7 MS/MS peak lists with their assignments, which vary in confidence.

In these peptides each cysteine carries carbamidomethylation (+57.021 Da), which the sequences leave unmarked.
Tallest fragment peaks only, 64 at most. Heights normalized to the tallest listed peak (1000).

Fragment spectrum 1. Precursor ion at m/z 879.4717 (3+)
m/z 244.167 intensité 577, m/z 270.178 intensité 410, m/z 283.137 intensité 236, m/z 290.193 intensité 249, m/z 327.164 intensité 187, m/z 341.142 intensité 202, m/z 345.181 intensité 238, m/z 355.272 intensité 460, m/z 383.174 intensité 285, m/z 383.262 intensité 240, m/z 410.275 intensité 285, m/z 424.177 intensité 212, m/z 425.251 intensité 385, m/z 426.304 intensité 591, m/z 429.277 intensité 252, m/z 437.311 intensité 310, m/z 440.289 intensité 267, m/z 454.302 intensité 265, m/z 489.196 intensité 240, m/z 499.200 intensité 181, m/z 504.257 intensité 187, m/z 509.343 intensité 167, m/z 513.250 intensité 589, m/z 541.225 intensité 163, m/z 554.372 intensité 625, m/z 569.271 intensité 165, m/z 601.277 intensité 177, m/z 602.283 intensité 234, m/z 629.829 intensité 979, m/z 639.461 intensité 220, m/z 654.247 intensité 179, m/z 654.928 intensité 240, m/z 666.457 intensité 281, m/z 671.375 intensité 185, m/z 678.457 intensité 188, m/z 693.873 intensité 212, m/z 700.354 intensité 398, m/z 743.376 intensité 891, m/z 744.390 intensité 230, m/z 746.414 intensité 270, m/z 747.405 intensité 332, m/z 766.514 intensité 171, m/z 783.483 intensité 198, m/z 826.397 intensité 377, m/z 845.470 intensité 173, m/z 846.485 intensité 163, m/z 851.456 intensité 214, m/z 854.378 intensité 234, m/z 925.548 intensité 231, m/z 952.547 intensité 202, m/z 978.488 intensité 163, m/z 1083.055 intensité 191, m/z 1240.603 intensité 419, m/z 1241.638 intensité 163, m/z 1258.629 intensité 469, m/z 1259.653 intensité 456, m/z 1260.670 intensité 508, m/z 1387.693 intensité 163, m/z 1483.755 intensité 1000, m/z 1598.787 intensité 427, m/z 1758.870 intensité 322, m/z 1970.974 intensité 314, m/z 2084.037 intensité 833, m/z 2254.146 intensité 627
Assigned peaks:
m/z 244.167: y2 +PK
m/z 429.277: y4 +GK
m/z 746.414: y7 +TTD
m/z 845.470: y8 +V
m/z 1258.629: y12
m/z 629.829: y12^2
m/z 1483.755: y15 +PGA
m/z 1598.787: y16 +D
m/z 1970.974: y20
m/z 2084.037: y21 +L
m/z 2254.146: y23 +AV
m/z 270.178: b3 +GVL
m/z 383.262: b4 +I
m/z 454.302: b5 +A
m/z 666.457: b7 +VL
m/z 1241.638: y12-NH3
m/z 1083.055: y22-H2O^2
m/z 355.272: a4
m/z 513.250: internal PGMQV
Call: GVLIAVLDTGVDPGAPGMQVTTDGKPK (confidence 0.90)
Modifications: none
Precursor neutral mass: 2635.393 Da

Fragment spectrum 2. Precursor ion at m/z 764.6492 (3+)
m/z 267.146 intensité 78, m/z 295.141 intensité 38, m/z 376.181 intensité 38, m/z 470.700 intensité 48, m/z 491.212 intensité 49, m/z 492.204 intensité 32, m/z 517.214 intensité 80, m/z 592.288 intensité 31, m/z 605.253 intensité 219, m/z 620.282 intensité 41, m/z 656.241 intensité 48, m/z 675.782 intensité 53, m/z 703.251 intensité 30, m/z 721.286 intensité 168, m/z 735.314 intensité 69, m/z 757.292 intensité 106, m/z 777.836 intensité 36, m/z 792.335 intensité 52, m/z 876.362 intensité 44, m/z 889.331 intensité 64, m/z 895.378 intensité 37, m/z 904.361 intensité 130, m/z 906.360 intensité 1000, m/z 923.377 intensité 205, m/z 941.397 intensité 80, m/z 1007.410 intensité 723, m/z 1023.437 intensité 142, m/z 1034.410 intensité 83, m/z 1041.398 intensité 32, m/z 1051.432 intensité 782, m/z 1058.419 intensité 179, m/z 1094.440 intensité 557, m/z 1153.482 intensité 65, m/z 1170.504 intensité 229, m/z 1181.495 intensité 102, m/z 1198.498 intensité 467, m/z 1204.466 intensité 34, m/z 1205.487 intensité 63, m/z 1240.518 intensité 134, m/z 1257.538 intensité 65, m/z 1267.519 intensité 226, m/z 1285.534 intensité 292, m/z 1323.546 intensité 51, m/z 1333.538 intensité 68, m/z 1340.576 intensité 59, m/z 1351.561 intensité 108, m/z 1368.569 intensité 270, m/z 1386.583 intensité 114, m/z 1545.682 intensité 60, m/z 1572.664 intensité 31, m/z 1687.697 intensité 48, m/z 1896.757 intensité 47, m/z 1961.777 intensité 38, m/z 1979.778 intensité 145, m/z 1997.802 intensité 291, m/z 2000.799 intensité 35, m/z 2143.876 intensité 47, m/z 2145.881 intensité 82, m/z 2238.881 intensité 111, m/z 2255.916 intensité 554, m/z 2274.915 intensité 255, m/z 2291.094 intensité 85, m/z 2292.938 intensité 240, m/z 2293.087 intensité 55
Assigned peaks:
m/z 376.181: y3 +NDK
m/z 491.212: y4 +D
m/z 605.253: y5 +N
m/z 906.360: y7 +WD
m/z 1007.410: y8 +T
m/z 1094.440: y9 +S
m/z 2143.876: y18
m/z 295.141: b2 +FF
m/z 620.282: b5 +TSH
m/z 703.251: y6-NH3
m/z 889.331: y7-NH3
m/z 1351.561: y11-H2O
m/z 1979.778: y17-NH3
m/z 517.214: b9-NH3^2
m/z 1267.519: b11-NH3
m/z 1368.569: b12-NH3
m/z 777.836: b13-NH3^2
m/z 267.146: a2
m/z 592.288: a5
Call: FFTSHNGMQFSTWDNDNDK at M+1 (confidence 0.90)
Modifications: none
Precursor neutral mass: 2290.926 Da (M+1 peak)

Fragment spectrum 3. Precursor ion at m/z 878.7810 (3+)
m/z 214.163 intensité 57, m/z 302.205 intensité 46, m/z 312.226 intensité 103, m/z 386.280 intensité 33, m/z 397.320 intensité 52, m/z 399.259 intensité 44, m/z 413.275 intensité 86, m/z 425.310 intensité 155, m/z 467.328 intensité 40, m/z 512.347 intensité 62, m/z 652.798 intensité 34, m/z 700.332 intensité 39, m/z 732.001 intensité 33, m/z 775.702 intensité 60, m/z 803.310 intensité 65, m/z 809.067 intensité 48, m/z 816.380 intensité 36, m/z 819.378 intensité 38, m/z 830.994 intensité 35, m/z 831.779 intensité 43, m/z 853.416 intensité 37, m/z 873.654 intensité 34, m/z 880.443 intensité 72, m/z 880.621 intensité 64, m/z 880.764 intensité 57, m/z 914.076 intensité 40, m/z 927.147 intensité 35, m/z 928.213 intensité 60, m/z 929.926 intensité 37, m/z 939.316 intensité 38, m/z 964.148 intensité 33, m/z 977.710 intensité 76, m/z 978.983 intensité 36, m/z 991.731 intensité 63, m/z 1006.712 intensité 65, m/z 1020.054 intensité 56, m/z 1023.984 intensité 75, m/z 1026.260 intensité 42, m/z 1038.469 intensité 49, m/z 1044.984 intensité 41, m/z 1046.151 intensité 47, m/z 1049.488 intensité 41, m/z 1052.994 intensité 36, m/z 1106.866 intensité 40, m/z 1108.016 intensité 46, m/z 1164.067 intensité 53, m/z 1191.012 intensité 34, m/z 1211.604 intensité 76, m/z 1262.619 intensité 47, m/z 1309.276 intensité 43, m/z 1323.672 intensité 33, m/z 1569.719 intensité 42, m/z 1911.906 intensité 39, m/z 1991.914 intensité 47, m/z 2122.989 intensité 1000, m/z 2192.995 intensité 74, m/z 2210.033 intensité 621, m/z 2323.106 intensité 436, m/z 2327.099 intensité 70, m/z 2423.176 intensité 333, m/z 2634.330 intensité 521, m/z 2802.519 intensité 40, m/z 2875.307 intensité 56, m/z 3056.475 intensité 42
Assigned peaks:
m/z 2122.989: y18
m/z 2210.033: y19 +S
m/z 2323.106: y20 +L
m/z 1211.604: y21^2 +V
m/z 312.226: b3 +VLV
m/z 425.310: b4 +L
m/z 512.347: b5 +S
m/z 1052.994: y18-H2O^2
m/z 2192.995: y19-NH3
m/z 397.320: a4
m/z 2634.330: precursor
m/z 413.275: internal LVLS
Call: VLVLSPDTLQLEHMFYVGQDSSR (confidence 0.60); else anything else (confidence 0.40)
Precursor neutral mass: 2633.321 Da

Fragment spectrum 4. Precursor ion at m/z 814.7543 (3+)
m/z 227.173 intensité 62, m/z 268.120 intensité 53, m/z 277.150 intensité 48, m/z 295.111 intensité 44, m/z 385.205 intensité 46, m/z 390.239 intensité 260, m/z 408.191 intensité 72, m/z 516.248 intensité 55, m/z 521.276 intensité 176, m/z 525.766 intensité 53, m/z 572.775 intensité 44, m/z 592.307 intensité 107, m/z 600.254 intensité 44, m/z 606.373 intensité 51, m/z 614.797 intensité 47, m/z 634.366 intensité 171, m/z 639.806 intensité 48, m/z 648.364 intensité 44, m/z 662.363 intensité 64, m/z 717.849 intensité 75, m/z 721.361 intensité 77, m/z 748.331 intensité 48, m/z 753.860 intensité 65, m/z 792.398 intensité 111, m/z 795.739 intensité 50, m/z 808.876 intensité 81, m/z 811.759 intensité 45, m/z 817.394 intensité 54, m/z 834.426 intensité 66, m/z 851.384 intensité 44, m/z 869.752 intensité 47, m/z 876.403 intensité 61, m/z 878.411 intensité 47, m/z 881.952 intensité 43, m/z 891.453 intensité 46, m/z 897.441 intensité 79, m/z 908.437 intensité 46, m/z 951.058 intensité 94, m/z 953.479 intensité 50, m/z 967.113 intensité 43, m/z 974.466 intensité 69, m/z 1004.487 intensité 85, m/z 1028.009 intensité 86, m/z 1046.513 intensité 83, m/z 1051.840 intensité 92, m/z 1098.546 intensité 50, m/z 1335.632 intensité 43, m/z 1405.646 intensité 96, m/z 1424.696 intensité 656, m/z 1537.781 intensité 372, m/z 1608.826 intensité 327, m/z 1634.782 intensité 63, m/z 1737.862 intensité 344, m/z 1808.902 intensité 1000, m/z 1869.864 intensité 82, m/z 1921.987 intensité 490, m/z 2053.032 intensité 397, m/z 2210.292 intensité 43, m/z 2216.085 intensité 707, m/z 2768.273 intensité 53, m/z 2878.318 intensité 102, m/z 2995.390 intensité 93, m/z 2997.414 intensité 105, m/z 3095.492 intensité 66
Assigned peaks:
m/z 1004.487: y10
m/z 614.797: y12^2 +SH
m/z 1424.696: y14 +PV
m/z 1537.781: y15 +L
m/z 1608.826: y16 +A
m/z 1737.862: y17 +E
m/z 1808.902: y18 +A
m/z 1921.987: y19 +L
m/z 2053.032: y20 +M
m/z 2216.085: y21 +Y
m/z 227.173: b2 +LL
m/z 390.239: b3 +Y
m/z 521.276: b4 +M
m/z 634.366: b5 +L
m/z 721.361: y7-H2O
m/z 1046.513: b20-H2O^2
m/z 606.373: a5
m/z 295.111: internal YM
Call: LLYMLAEALPVSHGAHFSGDVSK (confidence 0.90)
Modifications: none
Precursor neutral mass: 2441.241 Da

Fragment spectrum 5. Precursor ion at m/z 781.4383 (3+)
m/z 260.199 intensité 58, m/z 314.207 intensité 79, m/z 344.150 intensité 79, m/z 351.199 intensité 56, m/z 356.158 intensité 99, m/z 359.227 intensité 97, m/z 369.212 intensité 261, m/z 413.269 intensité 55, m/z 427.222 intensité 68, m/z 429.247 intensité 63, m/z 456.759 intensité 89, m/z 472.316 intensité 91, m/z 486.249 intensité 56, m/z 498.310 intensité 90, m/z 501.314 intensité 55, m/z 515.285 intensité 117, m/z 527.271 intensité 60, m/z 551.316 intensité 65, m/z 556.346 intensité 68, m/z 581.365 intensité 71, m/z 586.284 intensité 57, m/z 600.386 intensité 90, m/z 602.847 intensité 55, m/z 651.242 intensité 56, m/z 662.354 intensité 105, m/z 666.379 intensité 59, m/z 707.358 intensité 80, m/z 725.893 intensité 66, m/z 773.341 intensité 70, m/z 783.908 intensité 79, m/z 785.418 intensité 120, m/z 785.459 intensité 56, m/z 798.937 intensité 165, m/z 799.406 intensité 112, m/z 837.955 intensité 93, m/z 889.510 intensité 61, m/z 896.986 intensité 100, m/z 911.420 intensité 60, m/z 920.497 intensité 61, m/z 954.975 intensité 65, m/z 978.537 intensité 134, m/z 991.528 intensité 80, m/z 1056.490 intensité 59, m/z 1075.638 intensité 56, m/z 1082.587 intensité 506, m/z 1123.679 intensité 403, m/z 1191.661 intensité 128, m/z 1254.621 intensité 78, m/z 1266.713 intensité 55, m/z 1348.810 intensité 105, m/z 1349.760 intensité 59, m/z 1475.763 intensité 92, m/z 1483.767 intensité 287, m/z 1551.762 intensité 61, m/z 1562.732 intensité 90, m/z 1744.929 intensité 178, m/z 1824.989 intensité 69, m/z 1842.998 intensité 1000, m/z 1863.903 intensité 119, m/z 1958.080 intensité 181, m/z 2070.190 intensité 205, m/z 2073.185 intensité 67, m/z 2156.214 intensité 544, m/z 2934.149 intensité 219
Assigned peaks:
m/z 260.199: y2 +LK
m/z 498.310: y4 +HT
m/z 785.418: y7 +GET
m/z 1082.587: y10 +PTV
m/z 1483.767: y14
m/z 798.937: y15^2 +L
m/z 1842.998: y17 +VF
m/z 978.537: y18^2 +I
m/z 2156.214: y20 +SL
m/z 991.528: b19^2
m/z 1824.989: y17-H2O
m/z 369.212: b4-H2O
m/z 581.365: b6-H2O
m/z 314.207: internal SLI
Call: SVSLIVFLTDGKPTVGETHTLK (confidence 0.90)
Modifications: none
Precursor neutral mass: 2341.293 Da

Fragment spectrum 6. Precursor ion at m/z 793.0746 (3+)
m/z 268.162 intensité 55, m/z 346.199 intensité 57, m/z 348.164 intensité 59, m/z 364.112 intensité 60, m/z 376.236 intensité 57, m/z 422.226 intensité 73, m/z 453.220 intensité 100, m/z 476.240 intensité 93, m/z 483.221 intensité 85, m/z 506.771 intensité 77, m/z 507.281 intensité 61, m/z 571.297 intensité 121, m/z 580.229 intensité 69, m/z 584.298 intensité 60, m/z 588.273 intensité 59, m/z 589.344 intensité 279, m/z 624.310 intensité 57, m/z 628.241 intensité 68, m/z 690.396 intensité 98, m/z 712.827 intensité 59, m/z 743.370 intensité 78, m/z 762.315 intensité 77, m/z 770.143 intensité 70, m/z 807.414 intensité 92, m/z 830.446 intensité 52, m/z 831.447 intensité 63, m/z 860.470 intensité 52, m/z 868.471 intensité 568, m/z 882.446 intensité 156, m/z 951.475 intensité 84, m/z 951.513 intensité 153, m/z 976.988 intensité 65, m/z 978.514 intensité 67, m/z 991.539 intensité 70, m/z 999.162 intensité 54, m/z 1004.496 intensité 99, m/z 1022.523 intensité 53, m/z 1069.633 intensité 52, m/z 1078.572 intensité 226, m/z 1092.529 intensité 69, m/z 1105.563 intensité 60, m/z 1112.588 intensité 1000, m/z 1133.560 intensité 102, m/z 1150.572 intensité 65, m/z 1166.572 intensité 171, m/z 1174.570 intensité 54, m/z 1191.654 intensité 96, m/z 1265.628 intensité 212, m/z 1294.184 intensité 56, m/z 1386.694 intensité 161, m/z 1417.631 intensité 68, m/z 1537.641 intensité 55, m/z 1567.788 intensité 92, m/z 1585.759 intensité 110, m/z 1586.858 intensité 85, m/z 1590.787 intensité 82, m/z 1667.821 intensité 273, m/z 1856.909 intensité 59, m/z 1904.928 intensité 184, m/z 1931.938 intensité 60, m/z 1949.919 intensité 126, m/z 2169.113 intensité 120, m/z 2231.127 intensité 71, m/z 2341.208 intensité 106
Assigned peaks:
m/z 571.297: y4
m/z 868.471: y7 +PSI
m/z 1112.588: y9 +PF
m/z 2169.113: y20
m/z 589.344: b6
m/z 690.396: b7 +T
m/z 951.475: b9 +CT
m/z 476.240: b9^2
m/z 1022.523: b10 +A
m/z 1166.572: b12 +SG
m/z 1265.628: b13 +V
m/z 2231.127: b21
m/z 1004.496: b10-H2O
m/z 624.310: b13-H2O^2
Call: HAPAVITCTASGVPFPSIHWTK (confidence 0.90)
Modifications: only the fixed ones
Precursor neutral mass: 2376.202 Da

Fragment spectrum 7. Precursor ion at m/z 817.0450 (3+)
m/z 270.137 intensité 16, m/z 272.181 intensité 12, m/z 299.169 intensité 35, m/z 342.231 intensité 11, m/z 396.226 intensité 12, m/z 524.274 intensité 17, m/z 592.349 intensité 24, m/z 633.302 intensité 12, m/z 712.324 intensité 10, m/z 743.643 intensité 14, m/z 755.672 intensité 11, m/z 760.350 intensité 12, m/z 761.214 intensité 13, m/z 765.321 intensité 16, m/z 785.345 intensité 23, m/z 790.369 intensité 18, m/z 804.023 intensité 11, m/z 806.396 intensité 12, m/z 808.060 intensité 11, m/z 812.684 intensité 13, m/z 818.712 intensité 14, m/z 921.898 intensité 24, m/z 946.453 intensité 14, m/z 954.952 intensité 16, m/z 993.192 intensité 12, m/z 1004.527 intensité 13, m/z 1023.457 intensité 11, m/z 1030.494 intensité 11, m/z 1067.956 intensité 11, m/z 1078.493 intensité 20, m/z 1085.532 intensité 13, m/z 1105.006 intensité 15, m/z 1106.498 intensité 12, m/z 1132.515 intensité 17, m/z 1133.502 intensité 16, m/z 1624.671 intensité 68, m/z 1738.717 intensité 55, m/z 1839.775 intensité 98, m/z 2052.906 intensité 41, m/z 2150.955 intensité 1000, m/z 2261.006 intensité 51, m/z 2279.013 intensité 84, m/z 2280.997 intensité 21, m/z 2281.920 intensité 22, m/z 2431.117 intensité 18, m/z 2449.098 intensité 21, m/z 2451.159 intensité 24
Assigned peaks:
m/z 1624.671: y13
m/z 1738.717: y14 +N
m/z 1839.775: y15 +T
m/z 2150.955: y18 +PTL
m/z 2279.013: y19 +Q
m/z 299.169: b3 +GLQ
m/z 396.226: b4 +P
m/z 2261.006: y19-H2O
m/z 592.349: b6-H2O
Call: GLQPTLTNPGECRPNFTCACR (confidence 0.90)
Modifications: only the fixed ones
Precursor neutral mass: 2448.113 Da

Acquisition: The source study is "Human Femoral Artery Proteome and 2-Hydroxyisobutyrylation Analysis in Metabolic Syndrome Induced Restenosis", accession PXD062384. The sample material stems from Homo sapiens. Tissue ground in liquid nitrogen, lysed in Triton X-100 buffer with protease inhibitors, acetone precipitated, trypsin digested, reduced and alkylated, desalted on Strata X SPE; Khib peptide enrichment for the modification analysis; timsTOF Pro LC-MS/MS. Protein cleavage by trypsin. Instrument of acquisition: timsTOF Pro. These are deconvoluted peaks, so an ion of higher charge, the precursor included, can appear at its 1+ m/z.